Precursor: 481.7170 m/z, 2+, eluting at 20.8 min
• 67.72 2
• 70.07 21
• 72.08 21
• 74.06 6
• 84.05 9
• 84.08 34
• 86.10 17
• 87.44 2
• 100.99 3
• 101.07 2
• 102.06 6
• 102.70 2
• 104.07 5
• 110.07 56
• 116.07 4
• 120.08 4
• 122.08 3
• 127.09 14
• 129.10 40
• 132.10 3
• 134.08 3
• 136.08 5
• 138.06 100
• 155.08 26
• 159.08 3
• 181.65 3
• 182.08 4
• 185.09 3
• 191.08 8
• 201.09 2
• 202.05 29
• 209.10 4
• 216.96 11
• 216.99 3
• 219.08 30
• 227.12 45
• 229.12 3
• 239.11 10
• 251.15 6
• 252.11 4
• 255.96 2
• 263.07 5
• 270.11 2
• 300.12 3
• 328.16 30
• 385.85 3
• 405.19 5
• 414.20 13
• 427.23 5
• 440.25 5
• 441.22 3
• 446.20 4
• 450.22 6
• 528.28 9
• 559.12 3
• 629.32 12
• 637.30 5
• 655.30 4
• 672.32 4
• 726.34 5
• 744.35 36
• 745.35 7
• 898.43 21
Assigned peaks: y2+ = 227.12 | y3+ = 328.16 | y4+ = 427.23 | y5+ = 528.28 | y6+ = 629.32 | y7+ = 744.35 | y8++ = 446.20 | b2+ = 219.08 | y2-H2O+ = 209.10 | y7-H2O+ = 726.34 | b2-CH4SO+ = 155.08 | b3-CH4SO+ = 270.11 | b7-CH4SO+ = 672.32 | a2+ = 191.08 | immonium V = 72.08 | immonium T = 74.06 | immonium H = 110.07
Peptide candidates:
1. AM(ox)DTTVTHA, probability 99%
Modifications: oxidation on M2; Calculated mass: 961.4175 Da; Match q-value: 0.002; Protein: Basement membrane-specific heparan sulfate proteoglycan core protein (HSPG2, P98160); Taxon: Homo sapiens; Stretches of unproven order: H8-A9

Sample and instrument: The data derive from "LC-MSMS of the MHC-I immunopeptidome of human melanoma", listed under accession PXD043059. The sample comes from Homo sapiens. Experimental condition: extract: MHC class I immunoprecipitated peptides. These peptides were analyzed without prior protease digestion. Instrument for these spectra: orbitrap.